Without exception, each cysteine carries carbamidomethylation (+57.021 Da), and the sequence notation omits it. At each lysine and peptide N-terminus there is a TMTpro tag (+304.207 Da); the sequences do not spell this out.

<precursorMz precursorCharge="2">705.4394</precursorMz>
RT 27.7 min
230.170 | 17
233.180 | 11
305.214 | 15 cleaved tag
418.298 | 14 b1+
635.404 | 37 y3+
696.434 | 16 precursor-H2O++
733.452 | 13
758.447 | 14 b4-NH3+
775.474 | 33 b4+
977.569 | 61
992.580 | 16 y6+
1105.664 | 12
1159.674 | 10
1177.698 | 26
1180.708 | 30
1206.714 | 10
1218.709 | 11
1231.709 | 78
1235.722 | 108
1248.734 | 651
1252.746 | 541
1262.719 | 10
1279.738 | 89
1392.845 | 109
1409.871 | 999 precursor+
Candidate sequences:
* LSNRPSK, probability 90%
Molecular formula: C49[13C]14H110N14[15N]4O17 | Matched intensity: 39% | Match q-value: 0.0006 | Protein: Phosphatase and actin regulator 1 (Phactr1, P62024) | Position in protein: 428-434 | Taxon: Rattus norvegicus | Measured neutral mass: 1408.864 Da | Residues the ladder does not order: S2-R4, P5-K7

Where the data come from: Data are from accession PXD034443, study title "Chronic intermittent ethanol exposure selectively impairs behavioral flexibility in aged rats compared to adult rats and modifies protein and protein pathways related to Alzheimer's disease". The sample was obtained from Rattus norvegicus. The sample: material: hippocampus; time: aged (70 weeks old at start); tmt mix: ethanol gavage and water gavage rats; fraction: 14. Protease for the digest: trypsin. For these measurements the instrument was Q Exactive HF.